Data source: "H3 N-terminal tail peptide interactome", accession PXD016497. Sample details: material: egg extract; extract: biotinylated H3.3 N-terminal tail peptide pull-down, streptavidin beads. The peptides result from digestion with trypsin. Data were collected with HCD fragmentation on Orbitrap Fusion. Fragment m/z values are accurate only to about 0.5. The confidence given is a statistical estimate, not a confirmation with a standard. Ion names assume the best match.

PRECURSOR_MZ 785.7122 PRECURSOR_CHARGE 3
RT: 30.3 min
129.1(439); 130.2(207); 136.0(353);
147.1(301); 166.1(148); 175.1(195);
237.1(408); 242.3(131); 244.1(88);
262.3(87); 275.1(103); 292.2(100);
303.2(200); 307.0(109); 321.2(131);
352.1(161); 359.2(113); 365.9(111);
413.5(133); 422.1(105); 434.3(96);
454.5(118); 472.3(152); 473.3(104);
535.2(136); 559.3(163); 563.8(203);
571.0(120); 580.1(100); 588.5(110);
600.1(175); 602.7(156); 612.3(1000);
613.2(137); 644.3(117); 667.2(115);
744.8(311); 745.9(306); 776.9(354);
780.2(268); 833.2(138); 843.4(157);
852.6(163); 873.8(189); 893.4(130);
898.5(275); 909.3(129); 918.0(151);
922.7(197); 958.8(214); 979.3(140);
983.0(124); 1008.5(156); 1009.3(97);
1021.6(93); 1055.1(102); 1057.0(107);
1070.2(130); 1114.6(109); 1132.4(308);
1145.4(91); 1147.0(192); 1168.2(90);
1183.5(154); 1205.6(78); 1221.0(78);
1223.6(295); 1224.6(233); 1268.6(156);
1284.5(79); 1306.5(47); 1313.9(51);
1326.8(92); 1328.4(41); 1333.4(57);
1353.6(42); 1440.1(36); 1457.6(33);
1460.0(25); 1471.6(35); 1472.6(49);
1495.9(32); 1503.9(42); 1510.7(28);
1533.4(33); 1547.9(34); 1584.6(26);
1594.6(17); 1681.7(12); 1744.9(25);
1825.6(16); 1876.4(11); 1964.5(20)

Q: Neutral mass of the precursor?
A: 2354.115 Da, the result of (m/z minus 1.00728) times 3.

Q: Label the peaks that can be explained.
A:
ion	m/z
imm Y	136.0
a2	147.1
y1 or b2	175.1
y4^2+	237.1
y2-18	244.1
y2	262.3
y3	359.2
y4	472.3
b5-18	535.2
y10^2+	563.8
y5	600.1
y11^2+	612.3
y7	843.4
b10	1132.4
y11-18	1205.6
y11	1223.6
y11 13C	1224.6

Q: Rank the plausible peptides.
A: SSYQSIDHVDPPADQDKLPSR (0.99)

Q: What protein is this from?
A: Angiotensin 2 receptor associated protein L homeolog (agtrap.L, Q4V7T6), residues 140 to 160; number of other genes with the same peptide: 1.

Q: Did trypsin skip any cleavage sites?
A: Missed sites: 1, after K17.